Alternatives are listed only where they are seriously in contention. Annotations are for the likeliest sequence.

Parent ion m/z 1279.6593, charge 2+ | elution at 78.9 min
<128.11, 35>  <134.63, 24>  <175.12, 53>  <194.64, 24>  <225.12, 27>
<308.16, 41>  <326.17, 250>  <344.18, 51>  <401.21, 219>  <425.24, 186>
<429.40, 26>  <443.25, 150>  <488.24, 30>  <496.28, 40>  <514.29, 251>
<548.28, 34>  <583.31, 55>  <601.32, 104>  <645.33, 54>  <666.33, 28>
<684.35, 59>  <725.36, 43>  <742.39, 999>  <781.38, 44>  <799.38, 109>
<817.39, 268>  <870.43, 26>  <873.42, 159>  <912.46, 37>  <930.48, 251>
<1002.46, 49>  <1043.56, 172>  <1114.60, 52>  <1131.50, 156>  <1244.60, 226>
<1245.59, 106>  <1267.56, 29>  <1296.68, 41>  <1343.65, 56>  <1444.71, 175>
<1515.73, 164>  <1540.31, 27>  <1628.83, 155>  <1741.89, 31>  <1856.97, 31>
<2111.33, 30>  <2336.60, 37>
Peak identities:
y6: 742.39
b8: 817.39
b9: 930.48
b5: 514.29
b3-18: 326.17
y10: 1244.60
y3: 401.21
b4-18: 425.24
y12: 1444.71
b10: 1043.56
y13: 1515.73
y7: 873.42
y9: 1131.50
y14: 1628.83
b4: 443.25
b8-18: 799.38
b6: 601.32
b7-18: 684.35
y11: 1343.65
b6-18: 583.31
y5: 645.33
y1: 175.12
b11: 1114.60
b3: 344.18
y8: 1002.46
y6-17: 725.36
b13-18: 1296.68
b5-18: 496.28
b9-18: 912.46
a1: 128.11
y4: 548.28
y16: 1856.97
y15: 1741.89
b2-18: 225.12
Candidates, best first:
#1 (ac)-LSTVASTDILATVLEEMPPFPER, probability 90%
PTMs: acetylation on the N-terminus
Molecular formula: C114H184N26O38S
Calculated mass: 2557.2986 Da
Mass error: +2.1 ppm
Bond coverage: 19 of 22
Protein match: AP-2 complex subunit alpha-2 (AP2A2, O94973)
Taxon: Homo sapiens
Observed mass: 2557.304 Da

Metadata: Species sampled: Homo sapiens. Experimental condition: run type: fraction series; material: kidney cortex biopsy, pooled; fraction: gel slice 07. Proteins were cut into peptides with trypsin. The experiment used Q Exactive HF as its mass spectrometer.